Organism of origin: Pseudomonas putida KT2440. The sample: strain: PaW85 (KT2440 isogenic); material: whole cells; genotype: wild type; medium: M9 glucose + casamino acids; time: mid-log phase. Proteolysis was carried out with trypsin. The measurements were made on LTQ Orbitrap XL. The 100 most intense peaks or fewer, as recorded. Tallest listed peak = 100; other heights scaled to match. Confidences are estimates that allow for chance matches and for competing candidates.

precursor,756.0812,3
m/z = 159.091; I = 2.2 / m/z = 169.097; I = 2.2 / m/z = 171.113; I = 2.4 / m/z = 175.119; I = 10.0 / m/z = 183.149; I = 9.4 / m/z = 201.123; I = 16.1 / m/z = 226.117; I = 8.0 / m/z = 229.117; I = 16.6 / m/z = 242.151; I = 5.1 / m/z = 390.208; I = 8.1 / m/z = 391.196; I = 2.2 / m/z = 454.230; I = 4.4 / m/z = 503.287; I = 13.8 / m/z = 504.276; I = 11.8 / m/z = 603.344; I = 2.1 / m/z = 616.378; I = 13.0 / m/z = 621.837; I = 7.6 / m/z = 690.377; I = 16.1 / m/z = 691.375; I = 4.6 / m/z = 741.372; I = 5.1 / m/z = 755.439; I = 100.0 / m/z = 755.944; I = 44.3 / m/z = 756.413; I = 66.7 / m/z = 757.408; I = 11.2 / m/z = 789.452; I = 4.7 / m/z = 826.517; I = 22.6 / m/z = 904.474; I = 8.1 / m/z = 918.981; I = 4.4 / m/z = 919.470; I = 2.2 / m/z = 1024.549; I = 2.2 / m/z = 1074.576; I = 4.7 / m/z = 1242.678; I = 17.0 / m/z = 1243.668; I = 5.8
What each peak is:
175.119,y1
391.196,y3
504.276,y4
603.344,y5
690.377,y6
789.452,y7
904.474,y8
1074.576,y10
1242.678,y12
621.837,y12 2+
171.113,b2
1024.549,b10
169.097,PA internal
201.123,SI internal
226.117,PAG internal
229.117,LD internal
242.151,AGL internal
454.230,PAGLD internal
691.375,y6 13C
Call: GLLPSITDNLPAGLDVSVLTDR
Estimated confidence: probable
Molecular formula: C99H168N26O34; Theoretical neutral mass: 2265.2216 Da; Share of listed intensity explained: 32%; Protein match: Multidrug efflux transport system-membrane subunit (mdtB, A0A140FWF8); Protein positions: 302-323; Species: Pseudomonas putida